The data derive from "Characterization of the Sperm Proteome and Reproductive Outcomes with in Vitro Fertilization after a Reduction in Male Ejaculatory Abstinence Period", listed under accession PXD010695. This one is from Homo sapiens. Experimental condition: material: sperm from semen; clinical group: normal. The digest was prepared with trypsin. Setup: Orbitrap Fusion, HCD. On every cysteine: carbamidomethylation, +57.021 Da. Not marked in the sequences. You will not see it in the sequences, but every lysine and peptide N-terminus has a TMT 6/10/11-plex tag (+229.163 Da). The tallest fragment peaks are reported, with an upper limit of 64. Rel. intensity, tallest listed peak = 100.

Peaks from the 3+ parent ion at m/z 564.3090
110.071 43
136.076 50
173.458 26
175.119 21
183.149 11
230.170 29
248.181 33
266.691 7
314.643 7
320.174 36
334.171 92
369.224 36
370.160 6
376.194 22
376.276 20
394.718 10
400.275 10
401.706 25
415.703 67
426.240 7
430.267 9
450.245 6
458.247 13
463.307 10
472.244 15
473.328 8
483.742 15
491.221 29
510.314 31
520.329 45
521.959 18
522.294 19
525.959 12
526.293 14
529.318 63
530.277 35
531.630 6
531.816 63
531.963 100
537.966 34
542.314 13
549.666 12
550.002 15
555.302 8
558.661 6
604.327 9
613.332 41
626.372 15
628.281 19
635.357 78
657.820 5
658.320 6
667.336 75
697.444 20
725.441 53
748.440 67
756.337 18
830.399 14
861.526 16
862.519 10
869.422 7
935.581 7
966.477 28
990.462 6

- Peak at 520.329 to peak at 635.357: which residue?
  The two peaks differ by 115.028; this matches asparagine (N) with deamidation, residue mass 115.027.

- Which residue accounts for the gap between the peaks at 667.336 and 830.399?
  The gap is 163.063, which matches tyrosine (Y), residue mass 163.063.

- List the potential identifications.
  - QGDHYILN[+0.9840]GSK [99%]

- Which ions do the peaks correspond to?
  {"110.071": "Imm-H", "136.076": "Imm-Y", "230.170": "whole tag", "334.171": "b4^2+", "376.276": "y1", "415.703": "b5^2+", "463.307": "y2", "472.244": "b6^2+", "520.329": "y3", "530.277": "b3", "635.357": "y4", "667.336": "b4", "748.440": "y5", "830.399": "b5", "861.526": "y6"}

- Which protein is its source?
  Isobutyryl-CoA dehydrogenase, mitochondrial (ACAD8, Q9UKU7), residues 179 to 189.

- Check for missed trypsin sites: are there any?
  No missed cleavages.

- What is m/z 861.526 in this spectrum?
  m/z 861.526 is assigned as y6, that is, the last 6 residues (ILNGSK), charge 1+.

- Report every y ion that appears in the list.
  y1, y2, y3, y4, y5 and y6.